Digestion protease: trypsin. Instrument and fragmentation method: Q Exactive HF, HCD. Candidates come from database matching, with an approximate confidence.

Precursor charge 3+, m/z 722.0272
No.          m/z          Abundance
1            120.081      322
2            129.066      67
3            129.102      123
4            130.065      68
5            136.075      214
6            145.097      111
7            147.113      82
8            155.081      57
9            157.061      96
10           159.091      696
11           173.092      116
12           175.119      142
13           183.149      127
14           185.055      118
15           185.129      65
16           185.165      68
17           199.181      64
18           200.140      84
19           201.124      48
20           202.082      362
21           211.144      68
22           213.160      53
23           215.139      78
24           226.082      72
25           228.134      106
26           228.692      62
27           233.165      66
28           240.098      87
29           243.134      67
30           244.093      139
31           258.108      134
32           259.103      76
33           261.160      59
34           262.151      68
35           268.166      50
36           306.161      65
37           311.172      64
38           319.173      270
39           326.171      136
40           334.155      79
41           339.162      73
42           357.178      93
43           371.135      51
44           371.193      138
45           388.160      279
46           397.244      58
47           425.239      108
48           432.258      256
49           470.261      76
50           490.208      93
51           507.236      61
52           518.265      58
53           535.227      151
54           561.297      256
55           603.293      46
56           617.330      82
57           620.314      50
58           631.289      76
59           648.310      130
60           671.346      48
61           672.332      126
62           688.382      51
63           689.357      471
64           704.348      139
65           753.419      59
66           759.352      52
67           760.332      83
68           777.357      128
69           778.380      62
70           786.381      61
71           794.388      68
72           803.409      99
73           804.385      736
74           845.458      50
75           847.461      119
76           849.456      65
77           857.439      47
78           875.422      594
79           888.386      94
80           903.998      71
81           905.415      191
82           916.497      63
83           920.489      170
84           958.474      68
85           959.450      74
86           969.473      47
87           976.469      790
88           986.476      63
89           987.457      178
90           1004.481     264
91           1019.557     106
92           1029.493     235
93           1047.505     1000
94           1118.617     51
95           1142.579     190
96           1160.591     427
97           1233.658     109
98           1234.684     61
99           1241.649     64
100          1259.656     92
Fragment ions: 175.119 = y_1+, 262.151 = y_2+, 319.173 = y_3+, 432.258 = y_4+, 561.297 = y_5+, 689.357 = y_6+, 804.385 = y_7+, 875.422 = y_8+, 976.469 = y_9+, 1047.505 = y_10+, 1160.591 = y_11+, 1259.656 = y_12+, 202.082 = b_2+, 388.160 = b_3+, 535.227 = b_4+, 648.310 = b_5+, 777.357 = b_6+, 905.415 = b_7+, 1004.481 = b_8+, 671.346 = y_6-H2O+, 672.332 = y_6-NH3+, 786.381 = y_7-H2O+, 959.450 = y_9-NH3+, 1029.493 = y_10-H2O+, 1142.579 = y_11-H2O+, 1241.649 = y_12-H2O+, 185.055 = b_2-NH3+, 371.135 = b_3-NH3+, 631.289 = b_5-NH3+, 759.352 = b_6-H2O+, 760.332 = b_6-NH3+, 888.386 = b_7-NH3+, 986.476 = b_8-H2O+, 987.457 = b_8-NH3+, 507.236 = a_4+, 145.097 = internal-AT-CO, 155.081 = internal-AT-H2O, 173.092 = internal-AT, 185.129 = internal-IA, 185.165 = internal-VI-CO, 200.140 = internal-QV-CO, 213.160 = internal-VI, 215.139 = internal-LE-CO, 228.134 = internal-QV, 233.165 = internal-FL-CO, 240.098 = internal-EQ-H2O, 243.134 = internal-LE, 244.093 = internal-DQ, 258.108 = internal-EQ, 261.160 = internal-FL, 306.161 = internal-WF-CO, 334.155 = internal-WF, 357.178 = internal-EQV, 371.193 = internal-LEQ, 470.261 = internal-LEQV, 518.265 = internal-FLEQ, 120.081 = Imm-F, 159.091 = Imm-W
Match: SNWFLEQVIATADQELGSR (confident)
Mods: none | Cleavages seen: 17 of 18 | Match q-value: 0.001 | Neutral mass: 2163.060 Da | Residues the ladder does not order: S1-N2